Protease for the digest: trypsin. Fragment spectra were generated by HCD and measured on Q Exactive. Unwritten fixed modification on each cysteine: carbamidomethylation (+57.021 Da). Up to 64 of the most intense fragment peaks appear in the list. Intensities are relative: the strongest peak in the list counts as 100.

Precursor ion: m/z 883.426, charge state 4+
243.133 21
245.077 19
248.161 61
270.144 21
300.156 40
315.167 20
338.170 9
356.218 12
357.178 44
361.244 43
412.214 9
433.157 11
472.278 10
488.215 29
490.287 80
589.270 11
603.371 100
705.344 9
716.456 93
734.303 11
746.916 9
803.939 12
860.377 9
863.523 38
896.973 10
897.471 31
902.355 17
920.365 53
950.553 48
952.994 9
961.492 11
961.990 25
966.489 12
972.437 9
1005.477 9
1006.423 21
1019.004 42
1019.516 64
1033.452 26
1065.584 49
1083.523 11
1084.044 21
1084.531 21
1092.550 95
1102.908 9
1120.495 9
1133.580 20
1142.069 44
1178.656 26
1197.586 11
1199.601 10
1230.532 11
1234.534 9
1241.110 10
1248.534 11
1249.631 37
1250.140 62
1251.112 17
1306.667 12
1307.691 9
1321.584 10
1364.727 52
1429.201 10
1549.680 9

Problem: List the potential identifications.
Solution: {"DALGMTSDEISQVFDEWNKGELDSFLIEITK": "very high"}

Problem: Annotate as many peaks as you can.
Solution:
243.133 → int(EI)
245.077 → int(DE)
248.161 → y2
300.156 → b3
315.167 → int(SQV)
356.218 → int(LIE)
357.178 → b4
361.244 → y3
433.157 → int(TSDE)
472.278 → y4-H2O
488.215 → b5
490.287 → y4
589.270 → b6
603.371 → y5
716.456 → y6
746.916 → y13++
803.939 → y14++
863.523 → y7
896.973 → y15++
902.355 → b9-H2O
920.365 → b9
950.553 → y8
952.994 → y16-NH3++
961.492 → y16++
961.990 → y16++ iso1
1019.004 → y17++
1033.452 → b10
1065.584 → y9
1084.044 → y18-NH3++
1092.550 → y18++
1120.495 → b11
1133.580 → y19-NH3++
1142.069 → y19++
1178.656 → y10
1197.586 → y20-NH3++
1230.532 → b12-H2O
1241.110 → y21-NH3++
1248.534 → b12
1249.631 → y21++
1250.140 → y21++ iso1
1307.691 → y11
1364.727 → y12

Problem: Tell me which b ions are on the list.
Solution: b3, b4, b5, b6, b9, b10, b11 and b12.

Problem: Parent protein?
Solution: 6-phosphogluconate dehydrogenase, decarboxylating (NEMVEDRAFT_v1g230495, A7SLT6), residues 208 to 238; the same sequence is also encoded elsewhere (other genes: 1).

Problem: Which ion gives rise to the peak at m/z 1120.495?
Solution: Assignment for m/z 1120.495: b11, i.e. the first 11 residues (DALGMTSDEIS), charge 1+.